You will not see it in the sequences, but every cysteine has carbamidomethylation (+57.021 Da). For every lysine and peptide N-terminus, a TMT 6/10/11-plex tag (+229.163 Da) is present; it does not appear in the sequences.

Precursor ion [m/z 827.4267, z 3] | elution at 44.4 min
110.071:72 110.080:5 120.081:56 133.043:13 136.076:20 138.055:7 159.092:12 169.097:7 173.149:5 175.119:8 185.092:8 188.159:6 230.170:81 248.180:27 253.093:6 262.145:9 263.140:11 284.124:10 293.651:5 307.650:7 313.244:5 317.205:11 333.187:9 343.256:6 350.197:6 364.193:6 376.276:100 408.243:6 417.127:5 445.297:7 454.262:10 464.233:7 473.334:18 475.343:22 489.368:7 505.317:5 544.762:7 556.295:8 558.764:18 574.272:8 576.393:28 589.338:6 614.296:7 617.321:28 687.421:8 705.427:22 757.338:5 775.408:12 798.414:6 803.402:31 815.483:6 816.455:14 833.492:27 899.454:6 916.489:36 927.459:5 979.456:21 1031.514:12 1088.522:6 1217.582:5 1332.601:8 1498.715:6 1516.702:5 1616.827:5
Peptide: SWNWLN(+0.98)GEDTTIQETVK, very high
Mods: deamidation on N6
Theoretical neutral mass: 2479.2637 Da
Mass error: -2.2 ppm
Source protein: Growth arrest-specific protein 6 (GAS6, Q14393)
Protein positions: 447-463
Protein's organism: Homo sapiens
Order not fixed by the main ion series: W2-N3, T10-I12
Annotation: 159.092 -> imm(W), 230.170 -> intact tag, 317.205 -> b_1, 376.276 -> y_1, 408.243 -> y_5-H2O++, 417.127 -> int N(+0.98)GED, 475.343 -> y_2, 576.393 -> y_3, 589.338 -> a_3, 617.321 -> b_3, 687.421 -> y_4-H2O, 705.427 -> y_4, 775.408 -> a_4, 803.402 -> b_4, 815.483 -> y_5-H2O, 816.455 -> y_5-NH3, 833.492 -> y_5, 899.454 -> b_5-NH3, 916.489 -> b_5, 1031.514 -> b_6, 1088.522 -> b_7, 1217.582 -> b_8, 1332.601 -> b_9, 1516.702 -> b_11-H2O

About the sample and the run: The sample derives from Homo sapiens. Sample conditions: material: vitreous humor. The protease used was trypsin. Acquisition details: instrument Orbitrap Exploris 480, fragmentation HCD.